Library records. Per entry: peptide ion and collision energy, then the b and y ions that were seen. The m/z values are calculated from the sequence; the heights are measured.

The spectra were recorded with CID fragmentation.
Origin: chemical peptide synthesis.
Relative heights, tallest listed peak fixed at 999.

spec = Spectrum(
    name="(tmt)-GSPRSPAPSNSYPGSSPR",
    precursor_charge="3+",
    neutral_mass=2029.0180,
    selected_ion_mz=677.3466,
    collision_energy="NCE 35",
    ms2={1430.723: (66, "b12"), 1403.655: (79, "y14"), 1316.623: (158, "y13"), 1267.659: (26, "b11"), 1219.570: (26, "y12"), 1180.627: (13, "b10"), 1148.533: (276, "y11"), 1051.480: (79, "y10"), 964.448: (105, "y9"), 928.460: (250, "b17++"), 882.500: (105, "b7"), 879.934: (250, "b16++"), 872.424: (92, "y17++"), 850.405: (197, "y8"), 836.418: (302, "b15++"), 828.908: (79, "y16++"), 792.902: (210, "b14++"), 780.382: (13, "y15++"), 764.391: (105, "b13++"), 763.373: (197, "y7"), 715.865: (552, "b12++"), 714.410: (13, "b5"), 702.331: (473, "y14++"), 658.815: (26, "y13++"), 634.333: (342, "b11++"), 627.378: (39, "b4"), 610.289: (92, "y12++"), 600.310: (999, "y6"), 590.817: (171, "b10++"), 574.770: (131, "y11++"), 533.796: (53, "b9++"), 503.257: (105, "y5"), 490.280: (39, "b8++"), 446.236: (39, "y4"), 441.753: (131, "b7++"), 406.235: (13, "b6++"), 382.190: (13, "y7++"), 374.224: (145, "b2"), 359.204: (26, "y3"), 357.708: (131, "b5++"), 314.192: (223, "b4++"), 300.659: (79, "y6++"), 287.192: (53, "b1"), 272.172: (66, "y2")}
)

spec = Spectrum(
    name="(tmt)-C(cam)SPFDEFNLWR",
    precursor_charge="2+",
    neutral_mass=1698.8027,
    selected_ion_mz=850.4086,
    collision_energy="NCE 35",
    ms2={1525.698: (80, "b10"), 1339.619: (170, "b9"), 1310.616: (260, "y10"), 1226.535: (140, "b8"), 1223.584: (370, "y9"), 1126.532: (40, "y8"), 1112.492: (70, "b7"), 979.463: (60, "y7"), 965.424: (280, "b6"), 864.436: (999, "y6"), 836.381: (819, "b5"), 735.394: (310, "y5"), 721.354: (90, "b4"), 588.325: (30, "y4"), 477.233: (170, "b2"), 474.282: (30, "y3"), 390.201: (200, "b1"), 361.198: (40, "y2")}
)

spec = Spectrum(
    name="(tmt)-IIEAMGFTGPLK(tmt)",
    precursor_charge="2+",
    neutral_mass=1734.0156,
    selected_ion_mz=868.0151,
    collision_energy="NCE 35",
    ms2={1392.776: (609, "y11"), 1359.754: (220, "b11"), 1279.692: (509, "y10"), 1246.670: (40, "b10"), 1150.649: (739, "y9"), 1149.618: (260, "b9"), 1092.596: (470, "b8"), 1079.612: (559, "y8"), 991.548: (509, "b7"), 948.572: (999, "y7"), 891.550: (270, "y6"), 844.480: (509, "b6"), 787.459: (759, "b5"), 744.482: (819, "y5"), 656.418: (729, "b4"), 643.434: (879, "y4"), 586.413: (579, "y3"), 585.381: (839, "b3"), 489.360: (50, "y2"), 474.789: (20, "y7++"), 456.338: (340, "b2"), 376.276: (360, "y1"), 343.254: (410, "b1")}
)

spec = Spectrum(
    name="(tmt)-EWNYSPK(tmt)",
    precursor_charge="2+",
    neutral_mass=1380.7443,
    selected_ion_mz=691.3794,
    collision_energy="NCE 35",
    ms2={1023.546: (569, "y6"), 1006.483: (60, "b6"), 909.430: (699, "b5"), 837.467: (380, "y5"), 822.398: (490, "b4"), 723.424: (320, "y4"), 659.335: (529, "b3"), 560.361: (390, "y3"), 545.292: (270, "b2"), 473.328: (999, "y2"), 376.276: (280, "y1"), 359.213: (450, "b1")}
)